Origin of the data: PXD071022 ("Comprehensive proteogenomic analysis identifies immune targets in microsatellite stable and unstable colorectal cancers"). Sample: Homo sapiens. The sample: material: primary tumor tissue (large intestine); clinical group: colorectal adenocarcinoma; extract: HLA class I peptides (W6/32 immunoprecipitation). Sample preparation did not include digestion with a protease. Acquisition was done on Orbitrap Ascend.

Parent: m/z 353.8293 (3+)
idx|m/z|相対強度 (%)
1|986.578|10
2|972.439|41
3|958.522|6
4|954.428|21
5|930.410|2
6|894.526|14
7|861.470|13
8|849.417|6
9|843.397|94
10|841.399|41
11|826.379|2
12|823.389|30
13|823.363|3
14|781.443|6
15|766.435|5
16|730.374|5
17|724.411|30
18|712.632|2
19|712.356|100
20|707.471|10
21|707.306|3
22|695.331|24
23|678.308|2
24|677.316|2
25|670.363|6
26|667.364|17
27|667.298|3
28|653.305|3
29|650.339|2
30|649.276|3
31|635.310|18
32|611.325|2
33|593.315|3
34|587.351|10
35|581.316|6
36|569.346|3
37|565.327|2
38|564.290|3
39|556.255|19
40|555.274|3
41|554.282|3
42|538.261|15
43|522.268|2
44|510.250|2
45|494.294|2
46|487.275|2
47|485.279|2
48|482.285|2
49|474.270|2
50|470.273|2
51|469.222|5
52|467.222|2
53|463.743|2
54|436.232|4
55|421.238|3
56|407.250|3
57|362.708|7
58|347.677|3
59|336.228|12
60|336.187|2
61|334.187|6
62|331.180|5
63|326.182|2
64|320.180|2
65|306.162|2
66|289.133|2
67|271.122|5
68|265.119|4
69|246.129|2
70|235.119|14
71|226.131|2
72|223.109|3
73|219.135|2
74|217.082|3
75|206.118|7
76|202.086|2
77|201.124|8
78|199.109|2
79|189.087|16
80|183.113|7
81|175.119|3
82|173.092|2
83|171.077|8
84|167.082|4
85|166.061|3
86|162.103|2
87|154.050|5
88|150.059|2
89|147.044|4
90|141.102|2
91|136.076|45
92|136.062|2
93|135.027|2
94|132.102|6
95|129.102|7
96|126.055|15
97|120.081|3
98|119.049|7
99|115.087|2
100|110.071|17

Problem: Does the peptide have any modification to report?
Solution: No modification to report.

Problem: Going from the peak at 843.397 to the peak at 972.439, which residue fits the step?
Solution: The spacing comes out at 129.042. That corresponds to glutamate (E), residue mass 129.043.

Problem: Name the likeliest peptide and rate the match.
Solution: SEMRSYRM (99%)

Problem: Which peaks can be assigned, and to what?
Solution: 150.059 is y1 | 306.162 is y2 | 469.222 is y3 | 556.255 is y4 | 712.356 is y5 | 843.397 is y6 | 972.439 is y7 | 217.082 is b2 | 289.133 is y2-NH3 | 695.331 is y5-NH3 | 347.677 is y5-H2O(2+) | 826.379 is y6-NH3 | 954.428 is y7-H2O | 189.087 is a2 | 136.076 is immonium Y
Probably co-isolated: YEVGQRHGL, charge 3, m/z 353.52; its peaks: 132.102 is y1 | 326.182 is y3 | 482.285 is y4 | 667.364 is y6 | 766.435 is y7